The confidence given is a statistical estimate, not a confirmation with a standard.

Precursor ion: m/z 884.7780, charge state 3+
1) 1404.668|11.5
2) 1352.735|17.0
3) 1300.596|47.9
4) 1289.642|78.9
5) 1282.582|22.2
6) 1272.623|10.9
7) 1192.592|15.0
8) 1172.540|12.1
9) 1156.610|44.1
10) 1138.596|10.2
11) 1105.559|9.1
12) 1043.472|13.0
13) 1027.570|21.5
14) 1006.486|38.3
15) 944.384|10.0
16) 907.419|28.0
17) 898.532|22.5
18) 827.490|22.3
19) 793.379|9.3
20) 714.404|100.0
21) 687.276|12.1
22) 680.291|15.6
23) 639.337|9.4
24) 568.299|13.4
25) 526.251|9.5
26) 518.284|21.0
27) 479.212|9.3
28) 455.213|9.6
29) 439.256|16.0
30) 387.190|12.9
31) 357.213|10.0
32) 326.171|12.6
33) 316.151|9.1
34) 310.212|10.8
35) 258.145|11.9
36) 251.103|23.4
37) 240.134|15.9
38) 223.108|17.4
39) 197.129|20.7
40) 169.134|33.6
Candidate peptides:
1) EKVWAHYEEQPVEEALPVLEEK	highly likely
Modified residues: none
Calculated monoisotopic mass: 2651.3119 Da
Intensity explained: 63%
Bonds covered: 10 of 21
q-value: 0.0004
Observed mass: 2651.312 Da
Order taken from the database: E1-K2, W4-E9, P11-V12, P17-V18, L19-K22
Peak assignments: 518.284 -> y4 | 714.404 -> y6 +PV | 827.490 -> y7 +L | 898.532 -> y8 +A | 1027.570 -> y9 +E | 1156.610 -> y10 +E | 1352.735 -> y12 +PV | 258.145 -> b2 +EK | 357.213 -> b3 +V | 1172.540 -> b9 | 1300.596 -> b10 +Q | 387.190 -> y3-H2O | 1138.596 -> y10-H2O | 240.134 -> b2-H2O | 1282.582 -> b10-H2O | 169.134 -> internal-PV-CO | 197.129 -> internal-PV | 310.212 -> internal-LPV | 326.171 -> internal-PVE | 439.256 -> internal-PVLE | 455.213 -> internal-PVEE | 526.251 -> internal-PVEEA | 568.299 -> internal-PVLEE | 639.337 -> internal-PVEEAL

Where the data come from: Organism of origin: Cricetulus griseus. Conditions of this sample: strain: CHO cells; material: cells; extract: membrane fraction. Enzymatic digestion was performed using trypsin. The experiment used Q Exactive HF as its mass spectrometer. Charge deconvolution was applied to those fragments whose charge was readable.